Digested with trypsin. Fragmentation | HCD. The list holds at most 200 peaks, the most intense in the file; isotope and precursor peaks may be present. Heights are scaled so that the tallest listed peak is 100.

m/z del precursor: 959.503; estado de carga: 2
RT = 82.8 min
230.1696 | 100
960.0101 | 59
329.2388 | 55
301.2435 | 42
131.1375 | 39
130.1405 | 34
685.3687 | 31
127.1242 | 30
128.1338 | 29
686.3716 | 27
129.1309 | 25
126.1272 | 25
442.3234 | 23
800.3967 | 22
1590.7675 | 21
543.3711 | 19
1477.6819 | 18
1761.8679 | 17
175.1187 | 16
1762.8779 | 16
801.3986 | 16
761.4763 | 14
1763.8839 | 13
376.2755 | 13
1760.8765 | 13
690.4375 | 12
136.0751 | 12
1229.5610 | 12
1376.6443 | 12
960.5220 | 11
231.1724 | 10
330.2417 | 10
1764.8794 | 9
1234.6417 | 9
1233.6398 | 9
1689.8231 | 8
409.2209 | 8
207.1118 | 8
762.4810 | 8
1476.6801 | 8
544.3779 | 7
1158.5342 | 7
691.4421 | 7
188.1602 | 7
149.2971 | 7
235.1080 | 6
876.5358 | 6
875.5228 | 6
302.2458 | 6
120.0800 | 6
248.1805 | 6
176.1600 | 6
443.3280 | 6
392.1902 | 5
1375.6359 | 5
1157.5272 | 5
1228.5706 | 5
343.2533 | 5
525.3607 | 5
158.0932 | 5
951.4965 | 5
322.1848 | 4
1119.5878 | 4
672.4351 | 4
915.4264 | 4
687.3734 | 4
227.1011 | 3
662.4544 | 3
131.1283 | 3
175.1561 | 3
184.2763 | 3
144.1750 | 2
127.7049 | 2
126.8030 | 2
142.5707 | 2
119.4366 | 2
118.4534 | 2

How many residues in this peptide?
The peptide is 14 residues long.

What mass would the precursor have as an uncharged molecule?
Neutral mass = 2 × (m/z − 1.00728) = 1916.991 Da.

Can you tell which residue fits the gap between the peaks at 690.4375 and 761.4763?
A difference of 71.0388 is observed; it matches alanine (A), residue mass 71.0371.

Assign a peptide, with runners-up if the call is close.
(tmt)-VITFANQDDYISFR
Confidence in the match: firm, 99%
Other candidates: n/a

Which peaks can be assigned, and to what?
* 120.0800 = imm F
* 126.1272 = reporter ion
* 127.1242 = reporter ion
* 128.1338 = reporter ion
* 129.1309 = reporter ion
* 130.1405 = reporter ion
* 131.1375 = reporter ion
* 136.0751 = imm Y
* 158.0932 = y1-NH3
* 175.1187 = y1
* 207.1118 = internal SF-CO
* 230.1696 = tag ion
* 231.1724 = tag ion isotope
* 235.1080 = internal SF
* 301.2435 = a1
* 302.2458 = a1 isotope
* 322.1848 = y2
* 329.2388 = b1
* 330.2417 = b1 isotope
* 392.1902 = y3-NH3
* 409.2209 = y3
* 442.3234 = b2
* 443.3280 = b2 isotope
* 525.3607 = b3-H2O
* 543.3711 = b3
* 544.3779 = b3 isotope
* 672.4351 = b4-H2O
* 685.3687 = y5
* 686.3716 = y5 isotope
* 687.3734 = y5 2nd isotope
* 690.4375 = b4
* 691.4421 = b4 isotope
* 761.4763 = b5
* 762.4810 = b5 isotope
* 800.3967 = y6
* 801.3986 = y6 isotope
* 875.5228 = b6
* 915.4264 = y7
* 1157.5272 = y9
* 1158.5342 = y9 isotope
* 1228.5706 = y10
* 1233.6398 = b9
* 1234.6417 = b9 isotope
* 1375.6359 = y11
* 1476.6801 = y12

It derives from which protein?
U3 small nucleolar ribonucleoprotein protein IMP4 (IMP4, Q96G21, Homo sapiens), residues 217 to 230 (shared; other genes: 1).

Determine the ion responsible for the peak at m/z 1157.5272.
Ion y9 is the peak at m/z 1157.5272: the last 9 residues (NQDDYISFR), charge 1+.

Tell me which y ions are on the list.
y1, y2, y3, y5, y6, y7, y9, y10, y11 and y12.

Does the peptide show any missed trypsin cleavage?
The peptide contains none.